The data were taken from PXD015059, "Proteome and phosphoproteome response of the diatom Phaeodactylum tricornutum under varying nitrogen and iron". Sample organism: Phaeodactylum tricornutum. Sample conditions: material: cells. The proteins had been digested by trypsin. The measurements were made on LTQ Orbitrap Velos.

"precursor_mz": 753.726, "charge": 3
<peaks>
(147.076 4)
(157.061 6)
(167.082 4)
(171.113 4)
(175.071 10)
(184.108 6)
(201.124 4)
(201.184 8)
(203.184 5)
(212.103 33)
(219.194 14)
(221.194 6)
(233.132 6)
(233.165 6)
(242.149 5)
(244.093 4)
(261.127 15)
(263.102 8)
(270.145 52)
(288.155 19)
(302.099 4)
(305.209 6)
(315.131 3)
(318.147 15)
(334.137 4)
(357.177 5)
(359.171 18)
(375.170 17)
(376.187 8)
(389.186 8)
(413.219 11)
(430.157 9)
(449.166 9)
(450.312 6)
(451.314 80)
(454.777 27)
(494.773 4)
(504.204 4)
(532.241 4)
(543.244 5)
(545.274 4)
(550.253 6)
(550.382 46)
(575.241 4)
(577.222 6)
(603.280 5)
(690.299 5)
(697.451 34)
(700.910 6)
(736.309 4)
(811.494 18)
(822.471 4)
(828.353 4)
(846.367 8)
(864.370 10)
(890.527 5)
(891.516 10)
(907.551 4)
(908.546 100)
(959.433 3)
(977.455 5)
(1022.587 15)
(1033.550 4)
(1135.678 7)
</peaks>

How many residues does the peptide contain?
18 amino acid residues.

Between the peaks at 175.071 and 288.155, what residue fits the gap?
The two peaks differ by 113.084; this matches leucine or isoleucine (L/I), residue mass 113.084.

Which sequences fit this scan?
1. SSIFDADAGIM[Oxidation]LNPNFVK[iTRAQ8plex] (prob. 0.99)

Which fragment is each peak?
147.076 a2+, 157.061 b2-H2O+, 171.113 int GI, 175.071 b2+, 184.108 int NP-CO, 201.124 int SI, 212.103 int NP, 233.132 int IM[Oxidation]-CO, 242.149 int AGI, 244.093 int DAG, 261.127 int IM[Oxidation], 263.102 int FD, 270.145 b3-H2O+, 288.155 b3+, 302.099 int DAD, 305.209 cleaved tag, 315.131 int ADAG, 318.147 int GIM[Oxidation], 334.137 int FDA, 357.177 int DAGI, 359.171 int PNF, 375.170 int M[Oxidation]LN, 376.187 int IFD, 389.186 int AGIM[Oxidation], 449.166 int FDAD, 451.314 y1+, 454.777 y5++, 532.241 b5-H2O+, 550.253 b5+, 550.382 y2+, 603.280 b6-H2O+, 697.451 y3+, 736.309 b7+, 811.494 y4+, 846.367 b9-H2O+, 864.370 b9+, 891.516 y5-NH3+, 908.546 y5+, 959.433 b10-H2O+, 977.455 b10+, 1022.587 y6+, 1135.678 y7+